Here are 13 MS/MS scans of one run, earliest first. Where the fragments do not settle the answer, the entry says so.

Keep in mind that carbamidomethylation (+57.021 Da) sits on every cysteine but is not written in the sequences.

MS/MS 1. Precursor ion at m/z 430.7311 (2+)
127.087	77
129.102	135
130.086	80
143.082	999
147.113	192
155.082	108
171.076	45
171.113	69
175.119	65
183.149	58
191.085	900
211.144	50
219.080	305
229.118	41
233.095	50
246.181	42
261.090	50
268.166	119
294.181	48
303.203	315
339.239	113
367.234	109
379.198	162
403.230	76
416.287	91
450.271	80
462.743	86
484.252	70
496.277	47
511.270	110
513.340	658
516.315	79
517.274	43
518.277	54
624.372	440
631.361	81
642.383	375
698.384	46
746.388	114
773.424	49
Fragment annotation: 147.113 -> y1; 246.181 -> y2; 303.203 -> y3; 416.287 -> y4; 513.340 -> y5; 642.383 -> y6; 773.424 -> y7; 219.080 -> b2; 129.102 -> y1-H2O; 130.086 -> y1-NH3; 624.372 -> y6-H2O; 191.085 -> a2; 171.113 -> int. IG; 183.149 -> int. PI-CO; 211.144 -> int. PI; 233.095 -> int. ME-CO; 261.090 -> int. ME; 268.166 -> int. PIG; 367.234 -> int. PIGV
Best candidate: SMEPIGVK
Match confidence: 0.99
Not ruled out: none close
Formula: C37H65N9O12S
Share of listed intensity explained: 62%
Observed mass: 859.448 Da
Residues the ladder does not order: none

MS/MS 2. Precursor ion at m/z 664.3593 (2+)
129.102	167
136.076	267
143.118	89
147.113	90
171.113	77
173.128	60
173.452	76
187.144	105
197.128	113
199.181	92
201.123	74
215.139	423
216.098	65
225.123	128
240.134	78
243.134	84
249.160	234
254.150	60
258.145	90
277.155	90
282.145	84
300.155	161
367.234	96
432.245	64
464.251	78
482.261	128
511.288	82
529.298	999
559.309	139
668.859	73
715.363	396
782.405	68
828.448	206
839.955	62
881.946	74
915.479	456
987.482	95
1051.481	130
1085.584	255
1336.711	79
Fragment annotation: 147.113 -> y1; 432.245 -> y4; 529.298 -> y5; 715.363 -> y7; 828.448 -> y8; 915.479 -> y9; 1085.584 -> y11; 243.134 -> b2; 300.155 -> b3; 129.102 -> y1-H2O; 511.288 -> y5-H2O; 225.123 -> b2-H2O; 282.145 -> b3-H2O; 482.261 -> b5-H2O; 215.139 -> a2; 143.118 -> int. IG-CO; 171.113 -> int. IG; 173.128 -> int. LS-CO; 201.123 -> int. LS; 240.134 -> int. GLS-H2O; 258.145 -> int. GLS
Best candidate: EIGLSLGEPPTSK
Match confidence: 0.99
Not ruled out: none close
Formula: C58H98N14O21
Share of listed intensity explained: 68%
Observed mass: 1326.704 Da
Residues the ladder does not order: E1-I2, G7-E8, P10-S12

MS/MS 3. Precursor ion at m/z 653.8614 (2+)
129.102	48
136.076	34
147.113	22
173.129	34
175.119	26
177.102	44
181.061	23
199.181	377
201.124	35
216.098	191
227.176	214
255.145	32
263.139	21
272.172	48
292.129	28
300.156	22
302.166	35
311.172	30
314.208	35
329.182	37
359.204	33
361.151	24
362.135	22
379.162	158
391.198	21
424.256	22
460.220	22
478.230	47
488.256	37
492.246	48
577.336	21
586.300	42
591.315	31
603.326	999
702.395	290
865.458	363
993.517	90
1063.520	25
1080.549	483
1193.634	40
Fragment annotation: 175.119 -> y1; 272.172 -> y2; 359.204 -> y3; 603.326 -> y5; 302.166 -> y5++; 702.395 -> y6; 865.458 -> y7; 993.517 -> y8; 1080.549 -> y9; 1193.634 -> y10; 227.176 -> b2; 314.208 -> b3; 255.145 -> y2-NH3; 586.300 -> y5-NH3; 1063.520 -> y9-NH3; 424.256 -> b4-H2O; 199.181 -> a2; 173.129 -> int. LS-CO; 201.124 -> int. LS; 216.098 -> int. SQ; 263.139 -> int. YV; 292.129 -> int. QY; 311.172 -> int. LSQ-H2O; 329.182 -> int. LSQ; 361.151 -> int. SQY-H2O; 379.162 -> int. SQY; 391.198 -> int. QYV; 478.230 -> int. SQYV; 492.246 -> int. LSQY; 136.076 -> immonium Y
Best candidate: ILSQYVPFSPR
Match confidence: 0.99
Not ruled out: none close
Formula: C62H95N15O16
Share of listed intensity explained: 93%
Observed mass: 1305.708 Da
Residues the ladder does not order: P7-F8

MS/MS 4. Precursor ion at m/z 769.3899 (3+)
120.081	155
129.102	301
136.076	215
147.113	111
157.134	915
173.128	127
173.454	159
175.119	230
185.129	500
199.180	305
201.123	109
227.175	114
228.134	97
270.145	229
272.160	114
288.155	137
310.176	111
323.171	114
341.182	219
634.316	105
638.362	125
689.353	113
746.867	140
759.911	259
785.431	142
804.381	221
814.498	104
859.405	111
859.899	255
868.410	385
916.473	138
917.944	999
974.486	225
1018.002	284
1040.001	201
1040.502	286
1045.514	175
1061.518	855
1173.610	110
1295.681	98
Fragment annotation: 175.119 -> y1; 638.362 -> y5; 785.431 -> y6; 916.473 -> y7; 1045.514 -> y8; 1173.610 -> y9; 689.353 -> y11++; 746.867 -> y12++; 804.381 -> y13++; 868.410 -> y14++; 917.944 -> y15++; 974.486 -> y16++; 1018.002 -> y17++; 1061.518 -> y18++; 185.129 -> b2; 272.160 -> b3; 859.405 -> y14-H2O++; 859.899 -> y14-NH3++; 341.182 -> b4-H2O; 157.134 -> a2; 173.128 -> int. LS-CO; 201.123 -> int. LS; 228.134 -> int. VQ; 270.145 -> int. LSS-H2O; 288.155 -> int. LSS; 120.081 -> immonium F
Best candidate: ALSSIVQDDGFKEMFSTFKR
Match confidence: 0.99
Not ruled out: none close
Formula: C103H160N26O32S
Share of listed intensity explained: 74%
Observed mass: 2305.148 Da
Residues the ladder does not order: A1-L2, G10-F11, S16-K19

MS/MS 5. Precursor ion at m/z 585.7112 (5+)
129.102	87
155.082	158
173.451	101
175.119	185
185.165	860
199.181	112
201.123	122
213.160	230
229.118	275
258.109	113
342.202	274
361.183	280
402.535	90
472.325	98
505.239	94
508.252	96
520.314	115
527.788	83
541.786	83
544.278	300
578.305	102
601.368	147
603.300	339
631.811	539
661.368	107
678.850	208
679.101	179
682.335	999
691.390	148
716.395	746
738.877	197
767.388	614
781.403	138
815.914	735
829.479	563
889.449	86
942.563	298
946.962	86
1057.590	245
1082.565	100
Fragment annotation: 175.119 -> y1; 361.183 -> y3; 505.239 -> y8++; 603.300 -> y10++; 402.535 -> y10+++; 631.811 -> y11++; 682.335 -> y12++; 738.877 -> y13++; 767.388 -> y14++; 815.914 -> y15++; 544.278 -> y15+++; 889.449 -> y16++; 946.962 -> y17++; 781.403 -> y21+++; 213.160 -> b2; 185.165 -> a2; 155.082 -> int. PG; 201.123 -> int. VT; 258.109 -> int. AEG
Best candidate: VIAEGLHALKDFPGITGPVTFREDGER
Match confidence: 0.99
Not ruled out: none close
Formula: C131H206N36O40
Share of listed intensity explained: 60%
Observed mass: 2923.520 Da
Residues the ladder does not order: V1-I2, A3-L6, H7-K10, P18-V19, T20-D24, G25-E26

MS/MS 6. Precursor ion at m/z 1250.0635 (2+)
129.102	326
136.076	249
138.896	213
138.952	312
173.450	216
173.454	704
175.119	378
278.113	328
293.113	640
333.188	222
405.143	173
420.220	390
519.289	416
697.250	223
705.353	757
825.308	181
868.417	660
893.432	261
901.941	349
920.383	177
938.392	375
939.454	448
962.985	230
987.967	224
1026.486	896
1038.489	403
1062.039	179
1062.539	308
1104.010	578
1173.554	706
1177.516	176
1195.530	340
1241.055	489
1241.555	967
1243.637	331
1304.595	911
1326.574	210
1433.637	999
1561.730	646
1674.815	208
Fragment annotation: 175.119 -> y1; 333.188 -> y3; 420.220 -> y4; 519.289 -> y5; 705.353 -> y7; 868.417 -> y8; 939.454 -> y9; 1026.486 -> y10; 1173.554 -> y11; 1304.595 -> y12; 1433.637 -> y13; 1561.730 -> y14; 1674.815 -> y15; 901.941 -> y16++; 987.967 -> y18++; 1038.489 -> y19++; 1104.010 -> y20++; 293.113 -> b2; 697.250 -> b6; 825.308 -> b7; 938.392 -> b8; 1195.530 -> b10; 1326.574 -> b11; 893.432 -> y16-NH3++; 920.383 -> b8-H2O; 1177.516 -> b10-H2O; 1241.055 -> precursor-H2O++; 1241.555 -> precursor-NH3++; 405.143 -> int. MTGD; 136.076 -> immonium Y
Best candidate: YEMTGDQLKEMFSAYGEVSSAR
Match confidence: 0.99
Not ruled out: none close
Formula: C107H163N27O38S2
Share of listed intensity explained: 81%
Observed mass: 2498.112 Da
Residues the ladder does not order: Y1-E2, G5-D6, G16-E17, S20-A21

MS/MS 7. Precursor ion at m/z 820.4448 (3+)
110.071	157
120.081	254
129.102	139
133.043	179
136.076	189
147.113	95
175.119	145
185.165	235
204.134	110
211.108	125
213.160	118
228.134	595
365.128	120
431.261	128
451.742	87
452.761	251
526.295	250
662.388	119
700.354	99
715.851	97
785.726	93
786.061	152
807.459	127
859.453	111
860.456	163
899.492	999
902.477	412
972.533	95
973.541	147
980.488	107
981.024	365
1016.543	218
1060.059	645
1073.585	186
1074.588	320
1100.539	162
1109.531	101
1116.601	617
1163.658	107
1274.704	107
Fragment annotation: 175.119 -> y1; 899.492 -> y16++; 981.024 -> y17++; 1016.543 -> y18++; 1060.059 -> y19++; 1116.601 -> y20++; 228.134 -> b2; 211.108 -> b2-NH3; 110.071 -> immonium H; 120.081 -> immonium F; 136.076 -> immonium Y
Best candidate: VQISAYPFESGFAVTLAHPLRR
Match confidence: 0.90
Not ruled out: none close
Formula: C114H175N31O30
Share of listed intensity explained: 49%
Observed mass: 2458.313 Da
Residues the ladder does not order: V1-Q2, P7-R21
Probable co-eluting peptide: FGCSLTIDDVVNLGK, 2+, precursor 819.41. Ions: 147.113 -> y1; 204.134 -> y2; 365.128 -> b3; 431.261 -> y4; 859.453 -> y8; 972.533 -> y9; 1073.585 -> y10

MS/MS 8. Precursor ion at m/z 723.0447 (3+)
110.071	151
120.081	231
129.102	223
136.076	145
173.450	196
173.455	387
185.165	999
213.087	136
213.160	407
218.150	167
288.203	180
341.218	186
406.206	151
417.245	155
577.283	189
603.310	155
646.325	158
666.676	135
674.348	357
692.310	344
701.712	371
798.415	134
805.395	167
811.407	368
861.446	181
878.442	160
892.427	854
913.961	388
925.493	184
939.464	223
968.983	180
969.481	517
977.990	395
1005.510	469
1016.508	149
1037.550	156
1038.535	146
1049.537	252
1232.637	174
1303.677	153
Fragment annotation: 288.203 -> y2; 417.245 -> y3; 603.310 -> y5; 674.348 -> y6; 811.407 -> y7; 406.206 -> y7++; 939.464 -> y8; 1038.535 -> y9; 861.446 -> y16++; 925.493 -> y17++; 1016.508 -> b10; 798.415 -> b8-H2O; 701.712 -> precursor-CH4SO+++; 110.071 -> immonium H
Best candidate: GLM[Oxidation]KDAAIAELVQHAADELR
Match confidence: 0.99
Not ruled out: none close
Formula: C92H155N27O31S
Share of listed intensity explained: 27%
Observed mass: 2166.112 Da
Residues the ladder does not order: G1-M3, D5-E10, A16-D17, L19-R20
Probable co-eluting peptide: LVQAEVSHANILSIDTEEAK, 3+, precursor 723.05. Ions: 213.160 -> b2; 218.150 -> y2; 341.218 -> b3; 577.283 -> y5; 692.310 -> y6; 805.395 -> y7; 892.427 -> y8; 1005.510 -> y9; 1049.537 -> b10; 1232.637 -> y11; 1303.677 -> y12

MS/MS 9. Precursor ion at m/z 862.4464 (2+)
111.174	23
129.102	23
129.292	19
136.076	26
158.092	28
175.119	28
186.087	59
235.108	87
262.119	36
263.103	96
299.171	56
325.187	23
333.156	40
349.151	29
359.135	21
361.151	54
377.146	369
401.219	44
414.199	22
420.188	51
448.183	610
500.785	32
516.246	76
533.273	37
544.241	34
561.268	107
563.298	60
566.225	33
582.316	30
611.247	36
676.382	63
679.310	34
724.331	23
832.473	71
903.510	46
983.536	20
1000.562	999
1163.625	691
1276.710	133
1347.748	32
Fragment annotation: 175.119 -> y1; 563.298 -> y5; 676.382 -> y6; 832.473 -> y8; 903.510 -> y9; 1000.562 -> y10; 500.785 -> y10++; 1163.625 -> y11; 582.316 -> y11++; 1276.710 -> y12; 1347.748 -> y13; 263.103 -> b2; 377.146 -> b3; 448.183 -> b4; 561.268 -> b5; 724.331 -> b6; 158.092 -> y1-NH3; 983.536 -> y10-NH3; 359.135 -> b3-H2O; 544.241 -> b5-NH3; 235.108 -> a2; 349.151 -> a3; 420.188 -> a4; 533.273 -> a5; 186.087 -> int. NA; 262.119 -> int. FN; 299.171 -> int. NAI; 325.187 -> int. PAGV; 333.156 -> int. FNA; 136.076 -> immonium Y
Best candidate: DFNAIYPAGVIGSIMR
Match confidence: 0.99
Not ruled out: none close
Formula: C78H122N20O22S
Share of listed intensity explained: 92%
Observed mass: 1722.878 Da
Residues the ladder does not order: D1-F2, G9-V10, G12-M15

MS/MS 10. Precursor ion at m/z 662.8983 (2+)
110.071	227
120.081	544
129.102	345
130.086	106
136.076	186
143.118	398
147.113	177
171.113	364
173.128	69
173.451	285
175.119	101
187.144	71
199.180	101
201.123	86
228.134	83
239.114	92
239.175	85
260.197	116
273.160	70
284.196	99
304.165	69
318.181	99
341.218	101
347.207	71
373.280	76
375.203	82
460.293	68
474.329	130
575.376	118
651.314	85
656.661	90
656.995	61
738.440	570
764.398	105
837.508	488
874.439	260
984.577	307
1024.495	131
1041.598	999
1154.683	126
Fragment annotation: 147.113 -> y1; 260.197 -> y2; 373.280 -> y3; 474.329 -> y4; 575.376 -> y5; 738.440 -> y6; 837.508 -> y7; 984.577 -> y8; 1041.598 -> y9; 1154.683 -> y10; 171.113 -> b2; 284.196 -> b3; 341.218 -> b4; 129.102 -> y1-H2O; 130.086 -> y1-NH3; 143.118 -> a2; 304.165 -> int. GFV; 318.181 -> int. IGF; 120.081 -> immonium F; 136.076 -> immonium Y
Best candidate: GLIGFVYTTILK
Match confidence: 0.99
Not ruled out: none close
Formula: C65H105N13O16
Share of listed intensity explained: 71%
Observed mass: 1323.782 Da
Residues the ladder does not order: G1-L2

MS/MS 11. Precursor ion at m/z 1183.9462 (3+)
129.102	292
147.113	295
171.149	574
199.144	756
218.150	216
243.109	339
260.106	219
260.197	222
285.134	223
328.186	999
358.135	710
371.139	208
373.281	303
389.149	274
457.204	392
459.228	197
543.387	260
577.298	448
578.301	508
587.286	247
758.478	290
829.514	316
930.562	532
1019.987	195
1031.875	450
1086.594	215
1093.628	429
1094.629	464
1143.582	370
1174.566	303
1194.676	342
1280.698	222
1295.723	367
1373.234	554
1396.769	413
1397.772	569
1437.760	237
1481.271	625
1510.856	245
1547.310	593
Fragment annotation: 1547.310 -> y28++; 243.109 -> b2; 358.135 -> b3; 457.204 -> b4; 1373.234 -> y25-NH3++
Best candidate: NQDVPAYVLHQSADIGVVGLDVLEEKDEDLLR
Match confidence: 0.60
Not ruled out: none close
Observed mass: 3548.817 Da

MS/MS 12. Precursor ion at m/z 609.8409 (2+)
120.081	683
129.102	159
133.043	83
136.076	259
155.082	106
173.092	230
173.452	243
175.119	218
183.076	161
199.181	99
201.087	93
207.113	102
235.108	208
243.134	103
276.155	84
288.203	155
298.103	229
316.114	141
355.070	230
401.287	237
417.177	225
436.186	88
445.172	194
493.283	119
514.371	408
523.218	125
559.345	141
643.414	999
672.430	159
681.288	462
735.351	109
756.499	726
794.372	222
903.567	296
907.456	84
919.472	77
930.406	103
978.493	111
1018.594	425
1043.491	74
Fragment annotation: 175.119 -> y1; 288.203 -> y2; 401.287 -> y3; 514.371 -> y4; 643.414 -> y5; 756.499 -> y6; 903.567 -> y7; 1018.594 -> y8; 201.087 -> b2; 316.114 -> b3; 183.076 -> b2-H2O; 298.103 -> b3-H2O; 445.172 -> b4-H2O; 173.092 -> a2; 243.134 -> int. LE; 120.081 -> immonium F
Best candidate: EADFLELLLR
Match confidence: 0.99
Not ruled out: none close
Formula: C56H91N13O17
Share of listed intensity explained: 59%
Observed mass: 1217.667 Da
Residues the ladder does not order: E1-A2

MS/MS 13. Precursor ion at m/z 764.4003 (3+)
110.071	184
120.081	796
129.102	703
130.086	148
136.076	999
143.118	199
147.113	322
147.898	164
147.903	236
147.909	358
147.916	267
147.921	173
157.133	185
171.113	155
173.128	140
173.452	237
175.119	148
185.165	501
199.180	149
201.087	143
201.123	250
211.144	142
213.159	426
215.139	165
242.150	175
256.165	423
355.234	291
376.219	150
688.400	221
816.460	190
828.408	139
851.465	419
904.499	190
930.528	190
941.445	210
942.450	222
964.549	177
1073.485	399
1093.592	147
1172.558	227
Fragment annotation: 147.113 -> y1; 376.219 -> y4; 688.400 -> y7; 851.465 -> y8; 964.549 -> y9; 1093.592 -> y10; 213.159 -> b2; 904.499 -> b9; 129.102 -> y1-H2O; 130.086 -> y1-NH3; 201.123 -> y2-NH3; 185.165 -> a2; 143.118 -> int. GI-CO; 171.113 -> int. GI; 215.139 -> int. IT; 242.150 -> int. LQ; 120.081 -> immonium F; 136.076 -> immonium Y
Best candidate: VLMAGITFAMYEIYALQTGAK
Match confidence: 0.90
Not ruled out: none close
Formula: C106H167N23O29S2
Share of listed intensity explained: 56%
Observed mass: 2290.179 Da
Residues the ladder does not order: V1-L2, M3-A9, M10-Y11, A15-Q17, T18-A20

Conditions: Organisms in this study: Sulfurospirillum multivorans and Sulfurospirillum cavolei NBRC 109482. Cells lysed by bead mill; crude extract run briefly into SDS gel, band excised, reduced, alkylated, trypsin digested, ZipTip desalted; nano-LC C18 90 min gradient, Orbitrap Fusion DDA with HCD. Experimental condition: material: cells; extract: crude extract, short SDS gel cleanup. Cleavage enzyme: trypsin. Setup: Orbitrap Fusion, HCD.